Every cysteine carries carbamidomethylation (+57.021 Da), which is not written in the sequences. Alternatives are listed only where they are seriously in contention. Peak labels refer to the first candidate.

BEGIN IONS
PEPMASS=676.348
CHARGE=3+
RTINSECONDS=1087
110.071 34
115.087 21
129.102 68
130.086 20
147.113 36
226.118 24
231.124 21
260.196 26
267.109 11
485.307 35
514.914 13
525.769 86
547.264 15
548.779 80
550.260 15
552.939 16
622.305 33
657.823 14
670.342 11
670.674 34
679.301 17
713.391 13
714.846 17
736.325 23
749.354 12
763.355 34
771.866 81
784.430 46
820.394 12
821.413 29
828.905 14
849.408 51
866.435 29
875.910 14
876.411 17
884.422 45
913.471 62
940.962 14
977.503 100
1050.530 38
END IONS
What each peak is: 147.113 y1, 260.196 y2, 485.307 y4, 713.391 y6, 784.430 y7, 913.471 y8, 1050.530 y9, 525.769 y9++, 550.260 b4, 679.301 b5, 736.325 b6, 849.408 b7, 977.503 b8, 622.305 b10++, 657.823 b11++, 714.846 b12++, 771.866 b13++, 820.394 b14++, 884.422 b15++, 940.962 b16++, 129.102 y1-H2O, 130.086 y1-NH3, 548.779 b9-H2O++, 763.355 b13-NH3++, 875.910 b15-NH3++, 821.413 a7, 670.342 prec-H2O+++, 670.674 prec-NH3+++, 226.118 internal-PQ, 267.109 internal-HE, 110.071 H immonium, 876.411 b15-NH3++ 13C
Possible peptides:
* RTYEEGLKHEANNPQLK | 99%
Modifications: none
Monoisotopic mass: 2026.0232 Da
Explained intensity: 89%
Cleavages seen: 13 of 16
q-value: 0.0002
Protein match: Stress-induced-phosphoprotein 1 (STIP1, P31948)
Order taken from the database: R1-E4

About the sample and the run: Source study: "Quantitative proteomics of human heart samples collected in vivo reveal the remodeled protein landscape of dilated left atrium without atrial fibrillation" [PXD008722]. organism=Homo sapiens. Sample conditions: material: right atrium biopsy; clinical group: mitral valve regurgitation; fraction: 11. Proteins were subjected to digestion with trypsin. The instrument in this experiment was Q Exactive; ions were fragmented by HCD.